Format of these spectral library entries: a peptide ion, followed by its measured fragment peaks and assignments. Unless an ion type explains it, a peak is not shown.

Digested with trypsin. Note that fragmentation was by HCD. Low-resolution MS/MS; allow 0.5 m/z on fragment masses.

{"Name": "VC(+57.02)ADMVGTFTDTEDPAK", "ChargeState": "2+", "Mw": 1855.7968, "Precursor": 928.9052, "peaks": [[147.1, 27, "y1"], [201.2, 14, "y2-17"], [218.1, 14, "y2"], [232.1, 45, "a2"], [242.2, 16, "b2-18"], [260.1, 61, "b2"], [297.2, 14, "y3-18"], [315.2, 100, "y3"], [331.1, 16, "b3"], [430.3, 65, "y4"], [446.2, 41, "b4"], [549.3, 25, "a5"], [559.3, 27, "y5"], [577.2, 15, "b5"], [660.4, 39, "y6"], [661.4, 16, "y6 iso1"], [775.4, 32, "y7"], [876.5, 22, "y8"], [1023.6, 28, "y9"], [1024.6, 18, "y9 iso1"], [1124.7, 20, "y10"], [1181.7, 89, "y11"], [1182.6, 27, "y11 iso1"], [1280.7, 32, "y12"]]}
Chance of being right: 99%

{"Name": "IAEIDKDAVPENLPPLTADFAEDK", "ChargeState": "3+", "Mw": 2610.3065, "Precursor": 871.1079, "peaks": [[147.2, 12, "y1"], [157.2, 9, "a2"], [185.1, 20, "b2"], [244.2, 13, "y2-18"], [262.2, 17, "y2"], [314.2, 20, "b3"], [373.2, 6, "y3-18"], [391.3, 9, "y3"], [409.2, 9, "b4-18"], [462.3, 11, "y4"], [542.3, 8, "b5"], [553.8, 12, "y10^2+"], [602.3, 58, "y11^2+"], [609.4, 22, "y5"], [610.5, 10, "y5 iso1"], [724.4, 11, "y6"], [753.4, 8, "b14^2+"], [767.4, 6, "b7-18"], [771.5, 6, "y14-18^2+"], [785.5, 16, "b7"], [786.5, 7, "b7 iso1"], [795.5, 13, "y7"], [796.4, 7, "y7 iso1"], [849.6, 9, "b16-18^2+"], [856.5, 19, "b8"], [857.5, 11, "b8 iso1"], [896.5, 19, "y8"], [897.5, 6, "y8 iso1"], [937.6, 6, "b9-18"], [955.6, 52, "b9"], [1009.6, 16, "y9"], [1010.6, 9, "y9 iso1"], [1075.6, 9, "b20^2+"], [1106.7, 41, "y10"], [1107.7, 28, "y10 iso1"], [1181.8, 7, "b11"], [1185.7, 8, "y11-18"], [1186.8, 5, "y11-18 iso1"], [1203.7, 100, "y11"], [1204.7, 71, "y11 iso1"]]}
Chance of being right: 99%